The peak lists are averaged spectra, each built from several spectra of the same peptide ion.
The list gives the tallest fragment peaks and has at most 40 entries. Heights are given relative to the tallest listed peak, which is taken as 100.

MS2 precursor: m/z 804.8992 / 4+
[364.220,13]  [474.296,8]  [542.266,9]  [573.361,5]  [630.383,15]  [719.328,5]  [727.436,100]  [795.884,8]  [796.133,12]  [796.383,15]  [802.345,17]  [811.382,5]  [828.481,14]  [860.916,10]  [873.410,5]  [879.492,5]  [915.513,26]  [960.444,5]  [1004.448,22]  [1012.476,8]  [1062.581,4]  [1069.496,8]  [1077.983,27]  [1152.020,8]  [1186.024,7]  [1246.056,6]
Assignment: VHGTFPSFSPDGAHIAVN(deam)GDFFSTPGVSVLR
Chance of being right: 0.90
Theoretical neutral mass: 3215.5676 Da
Matched intensity: 76%
Cleavages seen: 14 of 30
Residues the ladder does not order: V1-F5, P6-F8, P10-H14, I15-A16, N18-D20, S28-R31
Peaks accounted for: 364.220: y7++, 474.296: y4, 542.266: b5, 573.361: y5, 630.383: y6, 719.328: b14++, 727.436: y7, 811.382: b16++, 828.481: y8, 860.916: b17++, 873.410: b8, 915.513: y9, 960.444: b9, 1004.448: b20++, 1062.581: y10, 1077.983: b21++, 1186.024: b23-H2O++

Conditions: Material from Zea mays was analysed. Frag. method: CID.